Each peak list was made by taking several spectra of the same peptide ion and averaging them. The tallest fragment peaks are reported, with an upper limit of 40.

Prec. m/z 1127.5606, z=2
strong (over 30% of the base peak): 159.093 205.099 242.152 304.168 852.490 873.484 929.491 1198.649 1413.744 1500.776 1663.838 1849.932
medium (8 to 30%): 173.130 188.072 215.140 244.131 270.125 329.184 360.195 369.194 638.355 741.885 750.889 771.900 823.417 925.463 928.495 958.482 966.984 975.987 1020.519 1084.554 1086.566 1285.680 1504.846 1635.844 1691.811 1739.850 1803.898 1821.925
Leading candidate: IQSSVTTRPDISQSYWTVW 99%
Modifications: none
Monoisotopic mass: 2253.1066 Da
Matched intensity: 60%
Organism: Escherichia coli
Order taken from the database: I1-Q2, S4-V5, T6-R8, P9-I11
Peak assignments: 1663.838 = b15, 159.093 = immonium W, 242.152 = b2, 873.484 = b8, 205.099 = y1, 304.168 = y2, 1198.649 = b11, 1413.744 = b13, 1500.776 = b14, 1849.932 = b16, 975.987 = b17++, 966.984 = b17-H2O++, 741.885 = b14-H2O++, 1635.844 = a15, 369.194 = RPD internal, 1821.925 = a16, 925.463 = b16++, 823.417 = b15-H2O++, 1739.850 = y14, 1285.680 = b12, 329.184 = b3, 750.889 = b14++

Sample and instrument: Organism: Escherichia coli. Tandem mass spectra were obtained by HCD.